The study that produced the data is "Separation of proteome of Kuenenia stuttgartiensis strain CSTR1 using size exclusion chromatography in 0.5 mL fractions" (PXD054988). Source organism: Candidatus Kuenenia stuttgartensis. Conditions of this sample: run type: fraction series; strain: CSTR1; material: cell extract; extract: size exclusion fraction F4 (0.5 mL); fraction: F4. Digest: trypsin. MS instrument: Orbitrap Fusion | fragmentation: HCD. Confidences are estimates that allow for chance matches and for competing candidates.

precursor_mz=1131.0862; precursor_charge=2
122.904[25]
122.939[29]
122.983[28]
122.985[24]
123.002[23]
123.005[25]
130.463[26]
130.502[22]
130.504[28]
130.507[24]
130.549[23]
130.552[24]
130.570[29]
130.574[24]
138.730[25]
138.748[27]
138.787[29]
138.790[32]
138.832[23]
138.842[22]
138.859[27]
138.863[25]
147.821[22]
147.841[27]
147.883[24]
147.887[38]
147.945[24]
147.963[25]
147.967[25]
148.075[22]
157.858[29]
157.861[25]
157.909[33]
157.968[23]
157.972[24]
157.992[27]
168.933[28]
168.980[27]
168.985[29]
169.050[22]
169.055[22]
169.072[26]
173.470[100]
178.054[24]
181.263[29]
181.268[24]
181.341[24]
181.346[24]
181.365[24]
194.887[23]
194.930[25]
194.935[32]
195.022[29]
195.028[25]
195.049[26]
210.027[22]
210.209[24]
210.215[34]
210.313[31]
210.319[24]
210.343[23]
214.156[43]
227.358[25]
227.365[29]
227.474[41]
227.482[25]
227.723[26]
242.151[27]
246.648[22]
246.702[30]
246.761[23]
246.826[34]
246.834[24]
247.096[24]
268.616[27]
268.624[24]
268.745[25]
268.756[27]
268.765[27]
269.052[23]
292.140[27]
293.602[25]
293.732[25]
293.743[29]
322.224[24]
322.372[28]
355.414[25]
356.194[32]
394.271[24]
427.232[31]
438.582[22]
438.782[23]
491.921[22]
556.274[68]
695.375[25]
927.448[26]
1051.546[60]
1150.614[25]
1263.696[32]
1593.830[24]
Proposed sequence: (+57.02)-AINAEIEEALVDIQTGQVYK
Posterior probability: 0.40
Close rivals: another sequence or form 0.60
Assignments: a2 214.156 | b2 242.151 | b3 356.194 | b4 427.232 | b5 556.274 | y6 695.375 | b8 927.448 | y9 1051.546 | y10 1150.614 | y11 1263.696